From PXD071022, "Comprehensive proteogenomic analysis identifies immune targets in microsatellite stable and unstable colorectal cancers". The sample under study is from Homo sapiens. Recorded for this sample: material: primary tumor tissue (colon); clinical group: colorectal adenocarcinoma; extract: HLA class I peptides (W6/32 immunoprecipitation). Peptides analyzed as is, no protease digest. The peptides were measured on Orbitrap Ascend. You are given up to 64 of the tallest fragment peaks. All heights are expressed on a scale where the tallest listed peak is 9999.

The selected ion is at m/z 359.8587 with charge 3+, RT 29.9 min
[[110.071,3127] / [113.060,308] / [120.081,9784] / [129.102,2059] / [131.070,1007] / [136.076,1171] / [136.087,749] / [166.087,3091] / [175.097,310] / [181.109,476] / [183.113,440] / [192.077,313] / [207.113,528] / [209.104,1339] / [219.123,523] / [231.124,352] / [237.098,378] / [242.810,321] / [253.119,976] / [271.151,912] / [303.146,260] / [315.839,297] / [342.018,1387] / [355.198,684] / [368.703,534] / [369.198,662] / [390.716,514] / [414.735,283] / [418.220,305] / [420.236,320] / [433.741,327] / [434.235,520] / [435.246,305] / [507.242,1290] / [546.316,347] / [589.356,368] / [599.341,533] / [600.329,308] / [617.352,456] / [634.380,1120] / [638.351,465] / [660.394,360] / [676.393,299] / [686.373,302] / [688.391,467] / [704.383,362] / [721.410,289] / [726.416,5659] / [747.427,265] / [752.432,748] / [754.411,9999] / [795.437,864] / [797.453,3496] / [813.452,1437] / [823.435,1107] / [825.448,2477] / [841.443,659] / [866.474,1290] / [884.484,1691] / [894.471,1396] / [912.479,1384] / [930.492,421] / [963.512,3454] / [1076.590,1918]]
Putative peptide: NRFKAHASF (prob. 0.99)
Modifications: none | Elemental formula: C49H72N16O12 | Calculated monoisotopic mass: 1076.5516 Da | Error: +2.5 ppm | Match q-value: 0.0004 | Protein: Brefeldin A-inhibited guanine nucleotide-exchange protein 1 (ARFGEF1, Q9Y6D6) | Taxon: Homo sapiens | Observed mass: 1076.554 Da | Residues whose order the peaks leave open: none
Fragment ions:
[[110.071,3127] = immonium H / [113.060,308] = ? / [120.081,9784] = immonium F / [129.102,2059] = ? / [131.070,1007] = ? / [136.076,1171] = ? / [136.087,749] = ? / [166.087,3091] = y(1) / [175.097,310] = ? / [181.109,476] = internal-AH-CO / [183.113,440] = ? / [192.077,313] = ? / [207.113,528] = ? / [209.104,1339] = internal-AH / [219.123,523] = ? / [231.124,352] = ? / [237.098,378] = ? / [242.810,321] = ? / [253.119,976] = y(2) / [271.151,912] = b(2) / [303.146,260] = ? / [315.839,297] = ? / [342.018,1387] = ? / [355.198,684] = ? / [368.703,534] = b(6)-H2O(2+) / [369.198,662] = b(6)-NH3(2+) / [390.716,514] = ? / [414.735,283] = ? / [418.220,305] = b(3) / [420.236,320] = ? / [433.741,327] = ? / [434.235,520] = ? / [435.246,305] = ? / [507.242,1290] = ? / [546.316,347] = b(4) / [589.356,368] = a(5) / [599.341,533] = b(5)-H2O / [600.329,308] = b(5)-NH3 / [617.352,456] = b(5) / [634.380,1120] = ? / [638.351,465] = ? / [660.394,360] = ? / [676.393,299] = ? / [686.373,302] = ? / [688.391,467] = ? / [704.383,362] = ? / [721.410,289] = ? / [726.416,5659] = a(6) / [747.427,265] = ? / [752.432,748] = ? / [754.411,9999] = b(6) / [795.437,864] = ? / [797.453,3496] = a(7) / [813.452,1437] = ? / [823.435,1107] = ? / [825.448,2477] = b(7) / [841.443,659] = ? / [866.474,1290] = ? / [884.484,1691] = a(8) / [894.471,1396] = b(8)-H2O / [912.479,1384] = b(8) / [930.492,421] = ? / [963.512,3454] = y(8) / [1076.590,1918] = ?]